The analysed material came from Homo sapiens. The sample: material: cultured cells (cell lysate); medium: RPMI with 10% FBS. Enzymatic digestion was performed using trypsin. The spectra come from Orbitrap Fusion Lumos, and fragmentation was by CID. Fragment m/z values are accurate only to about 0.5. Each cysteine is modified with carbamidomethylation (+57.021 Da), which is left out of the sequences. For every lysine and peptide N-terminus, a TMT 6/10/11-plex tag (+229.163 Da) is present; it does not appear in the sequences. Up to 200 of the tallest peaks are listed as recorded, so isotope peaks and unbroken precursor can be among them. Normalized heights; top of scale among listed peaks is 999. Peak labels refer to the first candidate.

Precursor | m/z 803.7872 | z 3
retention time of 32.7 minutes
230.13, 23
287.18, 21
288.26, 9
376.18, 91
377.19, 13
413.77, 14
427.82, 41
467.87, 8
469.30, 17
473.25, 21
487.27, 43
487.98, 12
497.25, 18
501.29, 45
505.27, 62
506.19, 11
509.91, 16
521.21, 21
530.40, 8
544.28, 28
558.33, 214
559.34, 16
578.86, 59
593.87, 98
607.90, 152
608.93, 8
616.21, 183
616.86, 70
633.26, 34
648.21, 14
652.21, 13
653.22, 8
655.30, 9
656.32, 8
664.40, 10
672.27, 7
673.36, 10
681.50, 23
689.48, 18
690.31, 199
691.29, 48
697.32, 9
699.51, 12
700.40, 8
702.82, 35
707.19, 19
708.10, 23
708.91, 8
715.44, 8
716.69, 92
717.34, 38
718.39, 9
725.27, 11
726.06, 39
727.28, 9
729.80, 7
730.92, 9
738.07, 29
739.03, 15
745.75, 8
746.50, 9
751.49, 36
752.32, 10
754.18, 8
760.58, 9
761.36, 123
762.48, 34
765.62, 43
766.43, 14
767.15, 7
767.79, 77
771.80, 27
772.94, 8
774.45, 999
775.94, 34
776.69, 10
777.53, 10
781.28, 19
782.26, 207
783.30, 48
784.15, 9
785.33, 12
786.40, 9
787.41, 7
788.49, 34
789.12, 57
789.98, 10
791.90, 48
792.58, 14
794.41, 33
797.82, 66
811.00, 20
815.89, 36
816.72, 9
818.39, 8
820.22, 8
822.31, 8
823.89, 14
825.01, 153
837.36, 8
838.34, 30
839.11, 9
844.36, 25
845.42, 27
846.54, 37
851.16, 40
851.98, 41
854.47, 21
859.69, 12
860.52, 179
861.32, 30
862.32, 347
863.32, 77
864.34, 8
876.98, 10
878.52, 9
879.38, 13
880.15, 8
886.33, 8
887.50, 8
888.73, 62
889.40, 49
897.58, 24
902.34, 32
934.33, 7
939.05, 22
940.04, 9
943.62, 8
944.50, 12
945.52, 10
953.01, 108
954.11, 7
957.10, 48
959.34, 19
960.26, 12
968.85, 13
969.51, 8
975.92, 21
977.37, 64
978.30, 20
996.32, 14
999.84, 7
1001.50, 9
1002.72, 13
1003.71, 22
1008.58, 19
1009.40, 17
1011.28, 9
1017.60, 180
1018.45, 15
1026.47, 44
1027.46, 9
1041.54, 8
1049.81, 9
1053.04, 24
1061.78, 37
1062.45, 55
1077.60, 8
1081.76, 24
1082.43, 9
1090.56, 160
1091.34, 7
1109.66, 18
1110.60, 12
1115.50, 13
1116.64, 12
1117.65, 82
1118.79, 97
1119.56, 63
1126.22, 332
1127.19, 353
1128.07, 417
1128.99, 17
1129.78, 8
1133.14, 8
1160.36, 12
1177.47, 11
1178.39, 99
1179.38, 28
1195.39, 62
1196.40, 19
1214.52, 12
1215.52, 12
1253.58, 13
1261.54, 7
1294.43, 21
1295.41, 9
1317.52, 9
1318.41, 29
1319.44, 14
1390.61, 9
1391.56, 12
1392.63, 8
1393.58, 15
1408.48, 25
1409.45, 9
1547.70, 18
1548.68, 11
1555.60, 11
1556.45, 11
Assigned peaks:
287.18: b1+
376.18: y1+
377.19: y1+ isotope
487.27: y2-H2O+
505.27: y2+
506.19: y2+ isotope
558.33: b6++
607.90: b7++
616.21: y3-NH3+
633.26: y3+
690.31: y4+
691.29: y4+ isotope
716.69: b8++
761.36: y5+
762.48: y5+ isotope
774.45: b9++
825.01: b10++
844.36: y6-H2O+
845.42: y6-NH3+
854.47: b4+
860.52: b11++
862.32: y6+
863.32: y6+ isotope
953.01: b13++
957.10: y12++
977.37: y7+
978.30: y7+ isotope
1017.60: b14++
1178.39: y8-NH3+
1179.38: y8-NH3+ isotope
1195.39: y8+
1196.40: y8+ isotope
1294.43: y9+
1295.41: y9+ isotope
1408.48: y10+
1409.45: y10+ isotope
Suggested sequence: GPIKFNVW[Dioxidation]DTAGQEK
Estimated confidence: very likely
Competing matches: none close
Formula: C101[13C]12H176N23[15N]3O31
Calculated mass: 2408.3308 Da
Share of listed intensity explained: 45%
Bond coverage: 13 of 14
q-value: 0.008
Taxon: Homo sapiens
Observed mass: 2408.340 Da
Residues whose order the peaks leave open: P2-I3